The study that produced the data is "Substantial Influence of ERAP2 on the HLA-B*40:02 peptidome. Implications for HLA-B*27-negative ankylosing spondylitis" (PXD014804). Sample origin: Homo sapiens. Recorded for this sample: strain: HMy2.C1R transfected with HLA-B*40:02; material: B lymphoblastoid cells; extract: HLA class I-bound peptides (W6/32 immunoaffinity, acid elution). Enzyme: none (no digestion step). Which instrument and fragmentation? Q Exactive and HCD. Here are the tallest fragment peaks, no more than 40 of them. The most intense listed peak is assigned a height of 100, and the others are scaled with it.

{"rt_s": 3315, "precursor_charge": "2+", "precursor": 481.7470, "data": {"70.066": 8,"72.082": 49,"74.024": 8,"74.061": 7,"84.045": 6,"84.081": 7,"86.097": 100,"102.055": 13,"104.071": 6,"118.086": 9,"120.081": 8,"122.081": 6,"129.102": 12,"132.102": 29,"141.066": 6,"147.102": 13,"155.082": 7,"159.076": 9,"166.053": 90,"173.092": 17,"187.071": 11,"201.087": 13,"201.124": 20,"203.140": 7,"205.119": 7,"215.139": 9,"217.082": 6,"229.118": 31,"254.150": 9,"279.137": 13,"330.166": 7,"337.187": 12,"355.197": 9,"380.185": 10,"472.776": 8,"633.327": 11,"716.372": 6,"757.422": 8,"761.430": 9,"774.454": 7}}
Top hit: VETPGVTIM(+15.99), probability 0.99
Error: +0.4 ppm; Bond coverage: 5 of 8; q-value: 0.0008; Source protein: PAN2-PAN3 deadenylation complex catalytic subunit PAN2 (PAN2, Q504Q3); Protein positions: 194-202; Species: Homo sapiens; Observed mass: 961.479 Da; Order not fixed by the main ion series: V1-E2, P4-V6
Labelled peaks: y(1) = 166.053 | y(2) = 279.137 | y(3) = 380.185 | y(6) = 633.327 | b(2) = 229.118 | b(3) = 330.166 | y(2)-64 = 215.139 | a(2) = 201.124 | internal-PG = 155.082 | internal-PGV = 254.150 | internal-TPGV = 355.197 | immonium P = 70.066 | immonium V = 72.082 | immonium T = 74.061 | immonium E-18 = 84.045 | immonium L/I = 86.097 | immonium E = 102.055